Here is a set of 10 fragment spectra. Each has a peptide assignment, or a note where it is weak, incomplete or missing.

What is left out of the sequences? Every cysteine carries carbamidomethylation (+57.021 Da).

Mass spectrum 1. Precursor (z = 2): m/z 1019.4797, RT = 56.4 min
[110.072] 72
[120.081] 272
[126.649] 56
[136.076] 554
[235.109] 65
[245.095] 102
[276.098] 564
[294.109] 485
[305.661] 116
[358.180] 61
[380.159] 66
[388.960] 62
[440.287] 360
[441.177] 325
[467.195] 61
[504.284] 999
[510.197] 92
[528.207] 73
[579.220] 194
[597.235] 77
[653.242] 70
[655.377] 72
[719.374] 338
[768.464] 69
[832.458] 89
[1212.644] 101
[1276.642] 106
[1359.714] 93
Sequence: (carb)-SYFSSFTDDIISQPM(ox)LK
Certainty: low, 40%
Alternatives: anything else [low, 60%]
Peak identities: [(120.081, "immonium F"), (136.076, "immonium Y"), (235.109, "FS internal"), (245.095, "PM(ox) internal"), (276.098, "b2-H2O"), (294.109, "b2"), (358.180, "PM(ox)L internal"), (440.287, "y4-CH4SO"), (441.177, "b3"), (504.284, "y4"), (510.197, "b4-H2O"), (528.207, "b4"), (597.235, "b5-H2O"), (655.377, "y6-CH4SO"), (719.374, "y6"), (768.464, "y7-CH4SO"), (832.458, "y7"), (1212.644, "y11-CH4SO"), (1276.642, "y11"), (1359.714, "y12-CH4SO")]

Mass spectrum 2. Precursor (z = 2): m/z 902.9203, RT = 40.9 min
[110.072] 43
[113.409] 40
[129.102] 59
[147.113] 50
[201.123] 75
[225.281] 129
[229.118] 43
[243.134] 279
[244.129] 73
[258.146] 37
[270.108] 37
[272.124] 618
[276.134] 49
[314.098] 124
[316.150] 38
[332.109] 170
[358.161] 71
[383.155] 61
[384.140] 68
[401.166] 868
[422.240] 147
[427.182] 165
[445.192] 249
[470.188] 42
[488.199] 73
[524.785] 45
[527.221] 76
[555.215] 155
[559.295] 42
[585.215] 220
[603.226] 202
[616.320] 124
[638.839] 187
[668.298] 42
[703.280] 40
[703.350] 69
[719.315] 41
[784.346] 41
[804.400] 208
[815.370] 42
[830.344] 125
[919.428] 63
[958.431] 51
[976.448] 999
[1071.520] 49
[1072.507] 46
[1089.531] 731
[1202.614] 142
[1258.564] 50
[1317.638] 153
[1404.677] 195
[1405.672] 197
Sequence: (carb)-DLESDIIGDTSGHFQK
Certainty: high, 85%
Alternatives: anything else [very low, 15%]
Peak identities: [(110.072, "immonium H"), (129.102, "y1-H2O"), (147.113, "y1"), (201.123, "DI-CO internal"), (229.118, "DI internal"), (243.134, "LE internal"), (244.129, "a2"), (258.146, "y2-NH3"), (272.124, "b2"), (276.134, "FQ internal"), (314.098, "ESD-H2O internal"), (316.150, "SDI internal"), (332.109, "ESD internal"), (383.155, "b3-H2O"), (401.166, "b3"), (422.240, "y3"), (445.192, "LESD internal"), (470.188, "b4-H2O"), (488.199, "b4"), (559.295, "y4"), (585.215, "b5-H2O"), (603.226, "b5"), (616.320, "y5"), (703.350, "y6"), (804.400, "y7"), (919.428, "y8"), (958.431, "y9-H2O"), (976.448, "y9"), (1071.520, "y10-H2O"), (1072.507, "y10-NH3"), (1089.531, "y10"), (1202.614, "y11"), (1317.638, "y12"), (1404.677, "y13"), (1405.672, "y13 isotope")]

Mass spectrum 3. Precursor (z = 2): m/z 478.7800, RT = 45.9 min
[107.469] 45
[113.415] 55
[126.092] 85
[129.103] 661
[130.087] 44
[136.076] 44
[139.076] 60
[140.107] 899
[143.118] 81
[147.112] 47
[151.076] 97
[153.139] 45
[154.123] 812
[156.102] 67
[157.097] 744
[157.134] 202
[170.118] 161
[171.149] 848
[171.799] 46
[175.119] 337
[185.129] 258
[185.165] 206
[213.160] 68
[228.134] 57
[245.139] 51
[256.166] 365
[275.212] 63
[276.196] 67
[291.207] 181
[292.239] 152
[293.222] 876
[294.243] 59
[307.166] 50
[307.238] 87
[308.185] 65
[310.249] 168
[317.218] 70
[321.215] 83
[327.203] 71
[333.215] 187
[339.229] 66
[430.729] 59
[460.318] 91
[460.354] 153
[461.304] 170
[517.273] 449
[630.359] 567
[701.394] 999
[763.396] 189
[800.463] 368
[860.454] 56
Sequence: (carb)-LVALNLDR
Certainty: high, 85%
Alternatives: anything else [very low, 15%]
Peak identities: [(129.103, "a1"), (157.097, "b1"), (175.119, "y1"), (256.166, "b2"), (307.166, "y5-NH3²⁺"), (327.203, "b3"), (517.273, "y4"), (630.359, "y5"), (701.394, "y6"), (800.463, "y7")]

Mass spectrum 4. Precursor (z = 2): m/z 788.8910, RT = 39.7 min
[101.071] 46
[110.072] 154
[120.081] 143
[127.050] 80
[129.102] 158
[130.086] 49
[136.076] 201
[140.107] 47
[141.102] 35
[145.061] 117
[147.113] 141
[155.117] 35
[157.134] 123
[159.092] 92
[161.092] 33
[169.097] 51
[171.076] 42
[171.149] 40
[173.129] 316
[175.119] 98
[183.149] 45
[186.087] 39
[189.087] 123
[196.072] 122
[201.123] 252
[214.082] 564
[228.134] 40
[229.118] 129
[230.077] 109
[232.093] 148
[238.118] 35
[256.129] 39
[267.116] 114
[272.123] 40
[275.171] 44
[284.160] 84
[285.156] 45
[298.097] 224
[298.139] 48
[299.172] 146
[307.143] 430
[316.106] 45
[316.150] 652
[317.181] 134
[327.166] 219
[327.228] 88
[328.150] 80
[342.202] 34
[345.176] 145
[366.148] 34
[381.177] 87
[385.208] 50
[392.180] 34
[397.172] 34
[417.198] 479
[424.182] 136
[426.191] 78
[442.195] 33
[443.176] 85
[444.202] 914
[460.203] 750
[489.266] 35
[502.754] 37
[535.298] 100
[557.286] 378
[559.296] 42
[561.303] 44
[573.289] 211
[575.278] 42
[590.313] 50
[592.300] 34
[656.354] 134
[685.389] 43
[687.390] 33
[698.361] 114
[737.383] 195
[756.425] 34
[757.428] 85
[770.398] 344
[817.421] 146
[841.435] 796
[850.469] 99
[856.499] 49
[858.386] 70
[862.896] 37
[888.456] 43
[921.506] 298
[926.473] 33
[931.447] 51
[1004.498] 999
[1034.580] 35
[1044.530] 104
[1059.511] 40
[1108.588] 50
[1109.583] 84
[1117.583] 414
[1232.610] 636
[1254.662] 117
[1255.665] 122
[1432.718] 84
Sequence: (carb)-TSLDLYANVIHCK
Certainty: high, 90%
Peak identities: [(110.072, "immonium H"), (129.102, "y1-H2O"), (130.086, "y1-NH3"), (136.076, "immonium Y"), (145.061, "b1"), (147.113, "y1"), (173.129, "SL-CO internal"), (186.087, "AN internal"), (201.123, "SL internal"), (214.082, "b2-H2O"), (229.118, "LD internal"), (232.093, "b2"), (285.156, "ANV internal"), (298.097, "HC internal"), (298.139, "SLD-H2O internal"), (307.143, "y2"), (316.150, "SLD internal"), (317.181, "a3"), (327.166, "b3-H2O"), (342.202, "LDL internal"), (345.176, "b3"), (392.180, "DLY internal"), (426.191, "y3-H2O"), (442.195, "b4-H2O"), (444.202, "y3"), (460.203, "b4"), (502.754, "y8²⁺"), (557.286, "y4"), (559.296, "y9²⁺"), (573.289, "b5"), (656.354, "y5"), (770.398, "y6"), (841.435, "y7"), (1004.498, "y8"), (1117.583, "y9"), (1232.610, "y10"), (1432.718, "y12")]

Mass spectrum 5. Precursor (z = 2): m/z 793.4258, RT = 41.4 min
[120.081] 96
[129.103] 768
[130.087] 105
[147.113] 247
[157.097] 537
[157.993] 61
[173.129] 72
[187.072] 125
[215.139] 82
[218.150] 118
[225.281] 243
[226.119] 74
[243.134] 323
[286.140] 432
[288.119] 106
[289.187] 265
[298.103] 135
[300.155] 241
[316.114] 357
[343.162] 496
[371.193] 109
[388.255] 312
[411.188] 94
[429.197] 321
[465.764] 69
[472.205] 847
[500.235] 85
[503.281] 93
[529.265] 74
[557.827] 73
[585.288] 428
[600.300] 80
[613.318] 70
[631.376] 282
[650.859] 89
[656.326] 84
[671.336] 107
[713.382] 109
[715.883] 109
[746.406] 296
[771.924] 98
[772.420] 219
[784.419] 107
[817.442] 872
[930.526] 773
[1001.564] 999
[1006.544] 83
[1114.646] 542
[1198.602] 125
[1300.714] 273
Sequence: (carb)-LEGELALADKDVAAK
Certainty: high, 90%
Peak identities: [(129.103, "a1"), (130.087, "y1-NH3"), (147.113, "y1"), (157.097, "b1"), (187.072, "EG internal"), (215.139, "EL-CO internal"), (218.150, "y2"), (243.134, "EL internal"), (286.140, "b2"), (289.187, "y3"), (298.103, "EGE-H2O internal"), (300.155, "GEL internal"), (316.114, "EGE internal"), (343.162, "b3"), (371.193, "GELA internal"), (388.255, "y4"), (429.197, "EGEL internal"), (465.764, "y9²⁺"), (472.205, "b4"), (503.281, "y5"), (557.827, "y11²⁺"), (585.288, "b5"), (631.376, "y6"), (650.859, "y13²⁺"), (656.326, "b6"), (746.406, "y7"), (784.419, "prec-H2O²⁺"), (817.442, "y8"), (930.526, "y9"), (1001.564, "y10"), (1114.646, "y11"), (1198.602, "b11"), (1300.714, "y13")]

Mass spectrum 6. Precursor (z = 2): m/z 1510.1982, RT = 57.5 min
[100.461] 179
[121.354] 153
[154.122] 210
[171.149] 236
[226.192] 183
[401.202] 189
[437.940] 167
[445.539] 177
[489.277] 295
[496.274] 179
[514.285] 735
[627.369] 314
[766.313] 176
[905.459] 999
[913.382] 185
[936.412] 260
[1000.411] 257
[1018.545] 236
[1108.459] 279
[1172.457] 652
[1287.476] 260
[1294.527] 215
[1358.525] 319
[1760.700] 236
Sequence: LLASEIYDILQSSN(deam)LADGDSFNEM(ox)NSR
Certainty: high, 85%
Alternatives: anything else [very low, 15%]
Peak identities: [(401.202, "LASE internal"), (496.274, "b5-H2O"), (514.285, "b5"), (627.369, "b6"), (766.313, "y6"), (905.459, "b8"), (913.382, "y7"), (936.412, "y8-CH4SO"), (1000.411, "y8"), (1018.545, "b9"), (1108.459, "y10-CH4SO"), (1172.457, "y10"), (1287.476, "y11"), (1294.527, "y12-CH4SO"), (1358.525, "y12"), (1760.700, "y16")]

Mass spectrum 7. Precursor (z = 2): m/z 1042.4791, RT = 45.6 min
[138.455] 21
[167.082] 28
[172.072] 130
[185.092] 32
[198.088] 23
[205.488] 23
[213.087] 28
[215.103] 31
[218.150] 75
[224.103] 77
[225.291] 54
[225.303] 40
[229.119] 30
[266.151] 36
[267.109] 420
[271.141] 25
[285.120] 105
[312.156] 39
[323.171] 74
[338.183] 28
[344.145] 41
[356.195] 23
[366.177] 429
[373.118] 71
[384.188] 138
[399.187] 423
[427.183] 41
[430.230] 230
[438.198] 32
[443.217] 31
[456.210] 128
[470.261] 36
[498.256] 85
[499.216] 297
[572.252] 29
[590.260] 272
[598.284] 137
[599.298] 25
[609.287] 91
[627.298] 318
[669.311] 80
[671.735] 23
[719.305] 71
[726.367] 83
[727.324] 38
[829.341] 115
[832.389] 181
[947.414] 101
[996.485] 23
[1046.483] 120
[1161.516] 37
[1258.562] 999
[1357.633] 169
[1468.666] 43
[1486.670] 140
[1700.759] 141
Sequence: (carb)-GPSVDVEVPDVDLECPDAK
Certainty: high, 90%
Peak identities: [(167.082, "PS-H2O internal"), (185.092, "PS internal"), (198.088, "b2"), (213.087, "PD internal"), (215.103, "VD internal"), (218.150, "y2"), (229.119, "VE internal"), (267.109, "b3-H2O"), (285.120, "b3"), (312.156, "VPD internal"), (344.145, "DVE internal"), (356.195, "a4"), (366.177, "b4-H2O"), (373.118, "CPD internal"), (384.188, "b4"), (399.187, "PSVD internal"), (427.183, "PDVD internal"), (430.230, "y4"), (443.217, "VDVE internal"), (498.256, "PSVDV internal"), (499.216, "b5"), (572.252, "y5-H2O"), (590.260, "y5"), (598.284, "b6"), (627.298, "PSVDVE internal"), (669.311, "PDVDLE internal"), (719.305, "y6"), (727.324, "b7"), (832.389, "y7"), (947.414, "y8"), (1046.483, "y9"), (1161.516, "y10"), (1258.562, "y11"), (1357.633, "y12"), (1468.666, "y13-H2O"), (1486.670, "y13"), (1700.759, "y15")]

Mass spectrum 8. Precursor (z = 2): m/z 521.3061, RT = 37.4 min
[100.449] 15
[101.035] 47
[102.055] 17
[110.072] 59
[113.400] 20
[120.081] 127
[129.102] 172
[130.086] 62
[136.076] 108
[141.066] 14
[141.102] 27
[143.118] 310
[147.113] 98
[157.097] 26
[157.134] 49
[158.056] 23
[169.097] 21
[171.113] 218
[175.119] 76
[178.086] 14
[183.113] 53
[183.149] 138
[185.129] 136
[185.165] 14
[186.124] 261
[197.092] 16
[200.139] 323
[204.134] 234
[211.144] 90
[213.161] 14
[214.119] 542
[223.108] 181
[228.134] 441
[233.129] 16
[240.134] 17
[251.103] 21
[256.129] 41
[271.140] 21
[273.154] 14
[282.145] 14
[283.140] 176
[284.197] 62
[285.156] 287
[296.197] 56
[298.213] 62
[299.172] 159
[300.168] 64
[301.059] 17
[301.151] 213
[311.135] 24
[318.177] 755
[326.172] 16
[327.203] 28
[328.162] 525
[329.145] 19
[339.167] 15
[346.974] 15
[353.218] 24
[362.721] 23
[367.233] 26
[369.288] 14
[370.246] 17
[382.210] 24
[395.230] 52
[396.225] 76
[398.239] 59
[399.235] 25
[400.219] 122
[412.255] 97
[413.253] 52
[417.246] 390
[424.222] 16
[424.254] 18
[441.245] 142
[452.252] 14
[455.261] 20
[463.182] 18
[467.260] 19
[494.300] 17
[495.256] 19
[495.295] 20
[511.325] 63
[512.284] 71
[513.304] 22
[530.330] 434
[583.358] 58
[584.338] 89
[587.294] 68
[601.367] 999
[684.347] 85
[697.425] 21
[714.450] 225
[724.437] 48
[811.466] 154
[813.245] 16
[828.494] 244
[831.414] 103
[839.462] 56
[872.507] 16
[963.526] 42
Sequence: (carb)-GINIALVNGK
Certainty: high, 85%
Alternatives: anything else [very low, 15%]
Peak identities: [(101.035, "b1"), (129.102, "y1-H2O"), (130.086, "y1-NH3"), (147.113, "y1"), (157.134, "IA-CO internal"), (185.129, "IA internal"), (185.165, "LV-CO internal"), (186.124, "a2"), (200.139, "IN-CO internal"), (204.134, "y2"), (213.161, "LV internal"), (214.119, "b2"), (228.134, "IN internal"), (271.140, "VNG internal"), (284.197, "ALV internal"), (298.213, "IAL internal"), (299.172, "NIA internal"), (300.168, "a3"), (301.151, "y3-NH3"), (311.135, "b3-NH3"), (318.177, "y3"), (327.203, "LVN internal"), (328.162, "b3"), (398.239, "ALVN internal"), (399.235, "y4-H2O"), (400.219, "y4-NH3"), (412.255, "INIA internal"), (413.253, "a4"), (417.246, "y4"), (424.222, "b4-NH3"), (441.245, "b4"), (495.256, "b5-NH3"), (512.284, "b5"), (513.304, "y5-NH3"), (530.330, "y5"), (584.338, "y6-NH3"), (601.367, "y6"), (697.425, "y7-NH3"), (714.450, "y7"), (724.437, "b7"), (811.466, "y8-NH3"), (828.494, "y8")]

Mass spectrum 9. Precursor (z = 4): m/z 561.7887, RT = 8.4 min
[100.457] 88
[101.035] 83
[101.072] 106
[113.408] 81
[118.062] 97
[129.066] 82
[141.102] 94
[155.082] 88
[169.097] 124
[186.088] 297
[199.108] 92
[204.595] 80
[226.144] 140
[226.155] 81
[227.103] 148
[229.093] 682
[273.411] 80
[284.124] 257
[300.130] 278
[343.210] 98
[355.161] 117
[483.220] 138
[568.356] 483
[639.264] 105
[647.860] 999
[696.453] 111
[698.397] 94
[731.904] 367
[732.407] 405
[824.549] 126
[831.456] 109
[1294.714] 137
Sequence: (carb)-GQAGPEGAAPAPEEDKKPKPAR
Certainty: very low, 35%
Alternatives: anything else [moderate, 65%]
Peak identities: [(101.035, "b1"), (101.072, "immonium Q"), (129.066, "AG internal"), (141.102, "AP-CO internal"), (155.082, "GP internal"), (169.097, "AP internal"), (199.108, "PE-CO internal"), (226.155, "KP internal"), (227.103, "PE internal"), (229.093, "b2"), (284.124, "GPE internal"), (300.130, "b3"), (343.210, "y3"), (355.161, "AGPE internal"), (568.356, "y5"), (639.264, "PAPEED internal"), (647.860, "y11²⁺"), (696.453, "y6"), (731.904, "y13²⁺"), (732.407, "y13²⁺ isotope"), (824.549, "y7"), (831.456, "y16²⁺"), (1294.714, "y11")]

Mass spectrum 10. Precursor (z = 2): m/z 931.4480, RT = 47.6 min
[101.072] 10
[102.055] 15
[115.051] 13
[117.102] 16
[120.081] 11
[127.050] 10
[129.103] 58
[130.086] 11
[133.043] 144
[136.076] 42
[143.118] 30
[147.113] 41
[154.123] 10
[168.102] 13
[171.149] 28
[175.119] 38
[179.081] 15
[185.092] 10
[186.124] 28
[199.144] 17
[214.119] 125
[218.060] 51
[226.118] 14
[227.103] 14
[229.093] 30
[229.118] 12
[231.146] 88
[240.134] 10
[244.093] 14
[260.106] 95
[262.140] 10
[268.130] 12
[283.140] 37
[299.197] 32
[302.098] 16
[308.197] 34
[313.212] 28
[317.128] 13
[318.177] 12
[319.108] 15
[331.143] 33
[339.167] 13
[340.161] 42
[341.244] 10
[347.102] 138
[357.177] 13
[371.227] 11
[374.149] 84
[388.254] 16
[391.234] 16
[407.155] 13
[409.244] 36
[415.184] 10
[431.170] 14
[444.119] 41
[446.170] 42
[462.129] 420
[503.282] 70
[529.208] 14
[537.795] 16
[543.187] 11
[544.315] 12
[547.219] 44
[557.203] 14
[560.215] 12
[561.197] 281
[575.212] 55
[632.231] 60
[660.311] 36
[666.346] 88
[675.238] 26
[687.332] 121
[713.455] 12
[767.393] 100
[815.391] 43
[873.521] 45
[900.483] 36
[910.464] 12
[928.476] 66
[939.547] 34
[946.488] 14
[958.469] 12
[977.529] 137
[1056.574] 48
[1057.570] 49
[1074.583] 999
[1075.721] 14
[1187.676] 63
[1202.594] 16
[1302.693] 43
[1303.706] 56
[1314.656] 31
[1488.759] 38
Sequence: (carb)-AVCGEDLPPLTYDQLK
Certainty: high, 85%
Alternatives: anything else [very low, 15%]
Peak identities: [(101.072, "immonium Q"), (102.055, "immonium E"), (115.051, "b1"), (129.103, "y1-H2O"), (130.086, "y1-NH3"), (133.043, "immonium C(cam)"), (136.076, "immonium Y"), (147.113, "y1"), (186.124, "a2"), (214.119, "b2"), (218.060, "CG internal"), (229.118, "DL internal"), (244.093, "DQ internal"), (260.106, "VC internal"), (302.098, "GED internal"), (308.197, "LPP internal"), (317.128, "VCG internal"), (347.102, "CGE internal"), (357.177, "DQL internal"), (371.227, "y3-NH3"), (374.149, "b3"), (388.254, "y3"), (407.155, "YDQ internal"), (409.244, "PPLT internal"), (415.184, "GEDL internal"), (431.170, "b4"), (446.170, "VCGE internal"), (462.129, "CGED internal"), (503.282, "y4"), (537.795, "y9²⁺"), (560.215, "b5"), (666.346, "y5"), (675.238, "b6"), (687.332, "PPLTYD internal"), (767.393, "y6"), (977.529, "y8"), (1056.574, "y9-H2O"), (1057.570, "y9-H2O isotope"), (1074.583, "y9"), (1187.676, "y10"), (1302.693, "y11"), (1303.706, "y11 isotope"), (1488.759, "y13")]

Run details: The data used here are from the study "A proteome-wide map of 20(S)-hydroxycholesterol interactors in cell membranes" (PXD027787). The sample comes from Mus musculus. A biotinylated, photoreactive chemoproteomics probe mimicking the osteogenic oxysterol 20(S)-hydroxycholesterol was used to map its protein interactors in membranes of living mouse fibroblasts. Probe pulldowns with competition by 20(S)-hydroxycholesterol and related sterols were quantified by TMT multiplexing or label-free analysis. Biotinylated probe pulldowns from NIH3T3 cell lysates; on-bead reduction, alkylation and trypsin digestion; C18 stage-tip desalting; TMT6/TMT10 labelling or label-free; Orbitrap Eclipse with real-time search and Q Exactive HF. Experimental condition: strain: NIH3T3; material: cell lysate; extract: biotinylated 20(S)-hydroxycholesterol probe pulldown. The protein sample was treated with trypsin for digestion. Fragment ions were generated by HCD.